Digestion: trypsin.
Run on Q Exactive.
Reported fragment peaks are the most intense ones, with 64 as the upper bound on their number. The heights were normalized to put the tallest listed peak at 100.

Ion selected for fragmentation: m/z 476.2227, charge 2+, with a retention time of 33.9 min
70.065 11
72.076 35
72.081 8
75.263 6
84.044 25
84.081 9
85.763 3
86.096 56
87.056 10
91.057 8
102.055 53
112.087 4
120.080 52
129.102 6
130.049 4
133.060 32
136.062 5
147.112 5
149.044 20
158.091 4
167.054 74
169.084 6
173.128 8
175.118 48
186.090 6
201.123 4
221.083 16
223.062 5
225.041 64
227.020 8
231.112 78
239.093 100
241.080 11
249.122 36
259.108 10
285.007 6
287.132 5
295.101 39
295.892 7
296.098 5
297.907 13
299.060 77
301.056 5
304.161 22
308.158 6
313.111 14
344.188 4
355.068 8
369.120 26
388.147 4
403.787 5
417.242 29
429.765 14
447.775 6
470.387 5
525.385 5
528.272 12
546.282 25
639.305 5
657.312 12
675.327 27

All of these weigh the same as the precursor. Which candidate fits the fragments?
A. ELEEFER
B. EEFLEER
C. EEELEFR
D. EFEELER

D: EFEELER.

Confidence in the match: near certain
Assignments: 84.044 [imm(E-H2O)], 86.096 [imm(L/I)], 102.055 [a1+], 112.087 [imm(R-NH3)], 120.080 [imm(F)], 158.091 [y1-NH3+], 175.118 [y1+], 249.122 [a2+], 259.108 [b2-H2O+], 287.132 [y2-NH3+], 304.161 [y2+], 388.147 [b3-H2O+], 417.242 [y3+], 528.272 [y4-H2O+], 546.282 [y4+], 657.312 [y5-H2O+], 675.327 [y5+]